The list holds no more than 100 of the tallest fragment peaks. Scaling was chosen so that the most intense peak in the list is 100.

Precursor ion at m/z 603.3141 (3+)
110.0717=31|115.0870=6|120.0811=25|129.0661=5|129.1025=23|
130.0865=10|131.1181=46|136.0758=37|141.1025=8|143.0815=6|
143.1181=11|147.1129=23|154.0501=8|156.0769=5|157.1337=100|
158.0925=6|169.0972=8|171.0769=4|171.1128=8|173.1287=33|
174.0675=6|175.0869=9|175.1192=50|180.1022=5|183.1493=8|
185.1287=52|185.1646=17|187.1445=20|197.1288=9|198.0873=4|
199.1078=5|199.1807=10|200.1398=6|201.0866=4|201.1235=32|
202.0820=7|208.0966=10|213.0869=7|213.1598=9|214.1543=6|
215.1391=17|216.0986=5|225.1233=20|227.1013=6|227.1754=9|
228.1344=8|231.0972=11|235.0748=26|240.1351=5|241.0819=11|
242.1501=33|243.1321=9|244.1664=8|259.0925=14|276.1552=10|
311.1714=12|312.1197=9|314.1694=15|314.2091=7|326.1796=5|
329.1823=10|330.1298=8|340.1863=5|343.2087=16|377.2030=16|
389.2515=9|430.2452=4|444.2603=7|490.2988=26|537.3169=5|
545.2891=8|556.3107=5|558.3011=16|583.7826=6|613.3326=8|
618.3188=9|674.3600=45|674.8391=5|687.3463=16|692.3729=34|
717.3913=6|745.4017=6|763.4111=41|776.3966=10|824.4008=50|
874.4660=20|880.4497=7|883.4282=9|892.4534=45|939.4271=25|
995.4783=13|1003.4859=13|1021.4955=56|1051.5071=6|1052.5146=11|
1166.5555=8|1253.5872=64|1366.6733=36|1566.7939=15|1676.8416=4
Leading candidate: LQSIISNLDHENTPAR
Certainty: high, 99%
Intensity explained: 28%
Cleavages seen: 13 of 15
Source protein: Uncharacterized protein LOC118263720 isoform X1 (LOC118263720, A0A9R0F292)
Protein positions: 792-807
Observed mass: 1806.920 Da
Order not shown by the fragments: L1-Q2, P14-A15
Peaks accounted for:
  175.1192 y1
  343.2087 y3
  444.2603 y4
  558.3011 y5
  687.3463 y6
  824.4008 y7
  939.4271 y8
  1052.5146 y9
  1166.5555 y10
  583.7826 y10++
  1253.5872 y11
  1366.6733 y12
  1566.7939 y14
  242.1501 b2
  329.1823 b3
  158.0925 y1-NH3
  326.1796 y3-NH3
  674.8391 y12-H2O++
  1676.8416 y15-H2O
  225.1233 b2-NH3
  311.1714 b3-H2O
  214.1543 a2
  314.2091 internal SII
  110.0717 immonium H

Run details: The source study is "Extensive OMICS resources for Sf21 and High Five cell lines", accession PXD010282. The study's record names Spodoptera frugiperda and Trichoplusia ni. The sample: strain: Sf21; material: cells; extract: tryptic peptides, high pH reversed-phase prefractionated; method: MaxQuant Andromeda peak list, HCD FTMS. Protease for the digest: trypsin. The peak lists were processed by MaxQuant, which moves fragments of known charge to their 1+ m/z.